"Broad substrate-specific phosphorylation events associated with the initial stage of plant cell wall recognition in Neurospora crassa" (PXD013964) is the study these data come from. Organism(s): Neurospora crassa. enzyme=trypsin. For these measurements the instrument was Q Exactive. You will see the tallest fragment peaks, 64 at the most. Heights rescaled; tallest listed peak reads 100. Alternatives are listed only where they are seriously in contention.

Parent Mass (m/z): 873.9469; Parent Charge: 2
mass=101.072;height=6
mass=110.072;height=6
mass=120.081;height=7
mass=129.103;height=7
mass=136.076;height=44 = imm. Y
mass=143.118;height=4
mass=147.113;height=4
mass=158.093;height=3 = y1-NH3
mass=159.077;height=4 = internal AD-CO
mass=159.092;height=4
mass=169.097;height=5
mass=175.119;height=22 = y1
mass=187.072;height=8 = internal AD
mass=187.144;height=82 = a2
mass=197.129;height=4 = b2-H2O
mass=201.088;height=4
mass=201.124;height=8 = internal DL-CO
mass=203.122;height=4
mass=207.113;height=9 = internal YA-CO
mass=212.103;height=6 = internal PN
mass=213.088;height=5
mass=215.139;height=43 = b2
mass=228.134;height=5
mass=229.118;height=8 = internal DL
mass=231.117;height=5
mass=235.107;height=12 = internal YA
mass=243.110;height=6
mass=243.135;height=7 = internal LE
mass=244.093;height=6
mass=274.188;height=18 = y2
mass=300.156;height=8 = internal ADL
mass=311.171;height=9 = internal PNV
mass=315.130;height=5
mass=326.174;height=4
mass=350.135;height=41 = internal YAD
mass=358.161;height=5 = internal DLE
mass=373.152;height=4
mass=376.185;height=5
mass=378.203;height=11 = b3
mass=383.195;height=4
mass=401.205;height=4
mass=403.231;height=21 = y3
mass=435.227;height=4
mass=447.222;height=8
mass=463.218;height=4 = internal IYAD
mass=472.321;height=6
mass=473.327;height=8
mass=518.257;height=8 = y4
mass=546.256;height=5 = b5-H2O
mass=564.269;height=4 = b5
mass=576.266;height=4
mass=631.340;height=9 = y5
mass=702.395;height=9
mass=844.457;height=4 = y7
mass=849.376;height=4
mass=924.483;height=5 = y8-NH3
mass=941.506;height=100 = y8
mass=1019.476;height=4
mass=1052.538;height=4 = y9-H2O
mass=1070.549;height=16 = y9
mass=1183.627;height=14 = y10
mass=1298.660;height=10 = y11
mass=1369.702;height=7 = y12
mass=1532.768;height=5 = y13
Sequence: TIYADLEPNVIDEVR
Assignment confidence: high
Other candidates: none
Theoretical neutral mass: 1745.8836 Da | Error: -2.5 ppm | Matched intensity: 79% | Cleavages seen: 12 of 14 | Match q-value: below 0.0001 | Observed mass: 1745.879 Da